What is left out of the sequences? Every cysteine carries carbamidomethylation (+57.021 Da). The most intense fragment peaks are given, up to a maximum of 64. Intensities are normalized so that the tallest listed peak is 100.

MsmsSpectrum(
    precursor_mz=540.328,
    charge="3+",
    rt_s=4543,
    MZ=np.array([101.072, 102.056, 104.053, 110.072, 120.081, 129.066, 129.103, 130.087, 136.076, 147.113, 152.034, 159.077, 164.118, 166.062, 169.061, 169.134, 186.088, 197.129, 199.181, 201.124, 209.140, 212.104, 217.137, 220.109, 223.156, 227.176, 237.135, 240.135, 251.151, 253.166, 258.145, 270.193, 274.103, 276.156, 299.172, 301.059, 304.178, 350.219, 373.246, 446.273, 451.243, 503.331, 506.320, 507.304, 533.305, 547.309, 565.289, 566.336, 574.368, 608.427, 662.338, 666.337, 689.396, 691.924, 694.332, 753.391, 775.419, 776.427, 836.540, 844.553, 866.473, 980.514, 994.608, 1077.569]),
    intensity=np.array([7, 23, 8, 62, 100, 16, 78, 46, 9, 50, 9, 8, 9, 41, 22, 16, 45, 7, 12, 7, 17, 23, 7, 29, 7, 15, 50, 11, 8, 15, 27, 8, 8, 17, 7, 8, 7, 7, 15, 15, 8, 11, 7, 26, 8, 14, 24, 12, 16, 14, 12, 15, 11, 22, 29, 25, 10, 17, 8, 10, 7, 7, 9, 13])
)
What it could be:
1. VHLRPLKLDSALEK (near certain)
Calculated mass: 1617.9566 Da
Explained intensity: 40%
Bond coverage: 9 of 13
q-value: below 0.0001
Source protein: Mitochondrial inner membrane m-AAA protease component AFG3L2 (Afg3l2, Q8JZQ2)
Location: 488-501
Protein's organism: Mus musculus
Precursor neutral mass: 1617.962 Da
Residues the ladder does not order: P5-K7, S10-L12
Peaks accounted for: 102.056 Imm-E | 110.072 Imm-H | 129.103 y1-H2O | 130.087 y1-NH3 | 147.113 y1 | 209.140 a2 | 237.135 b2 | 258.145 y2-H2O | 274.103 int. DSA | 276.156 y2 | 350.219 b3 | 506.320 b4 | 507.304 y13+++ | 547.309 y5 | 662.338 y6 | 691.924 y12++ | 775.419 y7 | 844.553 b7

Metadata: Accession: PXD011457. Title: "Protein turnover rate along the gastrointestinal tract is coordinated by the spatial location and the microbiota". The sample was obtained from Mus musculus. Epithelial cells were lysed in boiling SDS buffer, digested with LysC by FASP and fractionated by SAX into pH fractions. Mucus samples were prepared by FASP with guanidinium chloride. Analysis was by nanoLC-MS/MS on a Q Exactive. Dissociation method: HCD.